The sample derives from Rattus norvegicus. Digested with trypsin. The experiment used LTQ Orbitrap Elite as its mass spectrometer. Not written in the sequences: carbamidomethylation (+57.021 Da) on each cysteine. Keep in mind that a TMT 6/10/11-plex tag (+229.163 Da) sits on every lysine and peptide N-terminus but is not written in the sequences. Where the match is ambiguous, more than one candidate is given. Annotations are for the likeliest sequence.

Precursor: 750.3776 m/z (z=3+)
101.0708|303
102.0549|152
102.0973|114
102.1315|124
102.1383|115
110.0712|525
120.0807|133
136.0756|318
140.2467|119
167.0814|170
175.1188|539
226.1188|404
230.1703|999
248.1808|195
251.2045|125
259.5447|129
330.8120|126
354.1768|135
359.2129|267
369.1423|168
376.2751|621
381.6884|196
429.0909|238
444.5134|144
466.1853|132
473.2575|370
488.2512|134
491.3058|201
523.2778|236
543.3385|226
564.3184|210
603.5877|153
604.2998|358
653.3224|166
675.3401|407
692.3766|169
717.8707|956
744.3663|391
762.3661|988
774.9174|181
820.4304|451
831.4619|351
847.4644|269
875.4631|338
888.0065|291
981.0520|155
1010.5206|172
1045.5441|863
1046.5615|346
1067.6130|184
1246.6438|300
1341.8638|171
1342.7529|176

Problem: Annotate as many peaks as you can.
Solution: 175.1188 (y1), 564.3184 (y4), 692.3766 (y5), 820.4304 (y6), 1045.5441 (y8), 523.2778 (y8^2), 359.2129 (b1), 473.2575 (b2), 604.2998 (b3), 675.3401 (b4), 762.3661 (b5), 875.4631 (b6), 847.4644 (a6), 744.3663 (precursor-H2O^3), 354.1768 (int PQQ), 101.0708 (Imm-Q), 102.0549 (Imm-E), 120.0807 (Imm-F), 230.1703 (tag ion)

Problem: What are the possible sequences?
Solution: ENMASLQSNPQQQELFR
Confidence: 0.99